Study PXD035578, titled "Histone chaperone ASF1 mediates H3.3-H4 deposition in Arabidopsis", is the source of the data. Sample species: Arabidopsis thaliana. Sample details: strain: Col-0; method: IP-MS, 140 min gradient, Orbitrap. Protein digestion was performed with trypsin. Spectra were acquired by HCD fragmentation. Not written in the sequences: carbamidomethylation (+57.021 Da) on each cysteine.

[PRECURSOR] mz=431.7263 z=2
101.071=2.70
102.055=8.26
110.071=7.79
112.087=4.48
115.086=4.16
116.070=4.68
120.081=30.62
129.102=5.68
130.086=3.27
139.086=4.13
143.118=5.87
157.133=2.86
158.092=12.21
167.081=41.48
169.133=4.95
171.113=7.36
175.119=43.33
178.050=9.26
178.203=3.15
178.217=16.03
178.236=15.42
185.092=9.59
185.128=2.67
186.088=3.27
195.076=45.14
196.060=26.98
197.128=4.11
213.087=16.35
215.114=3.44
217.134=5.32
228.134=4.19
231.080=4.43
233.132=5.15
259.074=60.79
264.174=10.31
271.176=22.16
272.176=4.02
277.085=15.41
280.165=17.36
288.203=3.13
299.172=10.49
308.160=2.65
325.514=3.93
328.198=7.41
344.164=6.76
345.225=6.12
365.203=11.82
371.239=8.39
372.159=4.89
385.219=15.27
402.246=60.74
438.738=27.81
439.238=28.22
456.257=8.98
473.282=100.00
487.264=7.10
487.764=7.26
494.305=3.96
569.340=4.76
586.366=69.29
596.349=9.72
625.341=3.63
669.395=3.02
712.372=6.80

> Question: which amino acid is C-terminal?
Residue: arginine (R).

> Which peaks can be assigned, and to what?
[(473.28, "y5"), (586.37, "y6"), (259.07, "b2-H2O"), (402.25, "y4"), (175.12, "y1"), (271.18, "y2-NH3"), (213.09, "b2-CH4SO"), (277.09, "b2"), (385.22, "y4-NH3"), (158.09, "y1-NH3"), (299.17, "IAGG internal"), (456.26, "y5-NH3"), (102.06, "a1"), (328.20, "y3-NH3"), (171.11, "GI internal"), (345.23, "y3"), (143.12, "GI-CO internal"), (372.16, "b3-H2O"), (569.34, "y6-NH3"), (112.09, "immonium R-NH3"), (228.13, "GGI internal"), (186.09, "AGG internal"), (288.20, "y2"), (157.13, "IA-CO internal"), (185.13, "IA internal")]

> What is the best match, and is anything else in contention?
EM(ox)IAGGIR (0.99)

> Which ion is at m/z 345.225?
The peak at m/z 345.225 is the ion y3, which here means the last 3 residues (GIR), charge 1+.

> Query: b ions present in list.
b2.